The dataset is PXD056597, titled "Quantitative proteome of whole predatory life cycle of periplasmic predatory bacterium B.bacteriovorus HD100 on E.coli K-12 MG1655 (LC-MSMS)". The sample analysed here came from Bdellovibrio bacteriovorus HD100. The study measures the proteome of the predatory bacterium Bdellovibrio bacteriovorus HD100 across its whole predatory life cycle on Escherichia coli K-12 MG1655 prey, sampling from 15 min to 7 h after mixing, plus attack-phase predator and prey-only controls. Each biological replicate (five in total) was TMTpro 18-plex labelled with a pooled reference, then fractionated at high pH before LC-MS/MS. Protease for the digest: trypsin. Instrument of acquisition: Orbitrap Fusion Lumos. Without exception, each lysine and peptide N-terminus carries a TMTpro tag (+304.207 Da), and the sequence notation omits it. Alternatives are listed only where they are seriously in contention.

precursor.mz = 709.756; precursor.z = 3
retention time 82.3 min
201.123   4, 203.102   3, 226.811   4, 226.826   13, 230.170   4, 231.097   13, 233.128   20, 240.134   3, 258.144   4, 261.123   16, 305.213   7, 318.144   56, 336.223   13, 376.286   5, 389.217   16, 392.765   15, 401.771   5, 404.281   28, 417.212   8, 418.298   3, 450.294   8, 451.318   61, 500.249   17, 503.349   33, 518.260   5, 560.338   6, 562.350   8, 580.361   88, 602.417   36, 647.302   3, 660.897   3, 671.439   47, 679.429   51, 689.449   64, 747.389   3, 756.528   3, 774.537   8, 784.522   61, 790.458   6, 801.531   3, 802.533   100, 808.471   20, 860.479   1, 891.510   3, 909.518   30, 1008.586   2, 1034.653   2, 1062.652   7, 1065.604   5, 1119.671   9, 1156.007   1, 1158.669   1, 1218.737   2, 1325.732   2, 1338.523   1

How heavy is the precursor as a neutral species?
2126.246 Da, the result of (m/z minus 1.00728) times 3.

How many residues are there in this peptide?
The peptide has 14 residues.

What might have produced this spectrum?
VVVSLPYGVTEVEK
Conf.: 0.99
Lower-ranked matches: nothing close

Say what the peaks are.
201.123 [int SL] | 203.102 [int TE-CO] | 231.097 [int TE] | 233.128 [int PY-CO] | 240.134 [int GVT-H2O] | 258.144 [int GVT] | 261.123 [int PY] | 305.213 [cleaved tag] | 318.144 [int PYG] | 376.286 [a_1] | 404.281 [b_1] | 417.212 [int PYGV] | 451.318 [y_1] | 503.349 [b_2] | 518.260 [int PYGVT] | 562.350 [y_2-H2O] | 580.361 [y_2] | 602.417 [b_3] | 647.302 [int PYGVTE] | 671.439 [b_4-H2O] | 679.429 [y_3] | 689.449 [b_4] | 774.537 [a_5] | 784.522 [b_5-H2O] | 790.458 [y_4-H2O] | 802.533 [b_5] | 808.471 [y_4] | 891.510 [y_5-H2O] | 909.518 [y_5] | 1008.586 [y_6] | 1034.653 [a_7] | 1062.652 [b_7] | 1065.604 [y_7] | 1119.671 [b_8] | 1218.737 [b_9] | 1325.732 [y_9]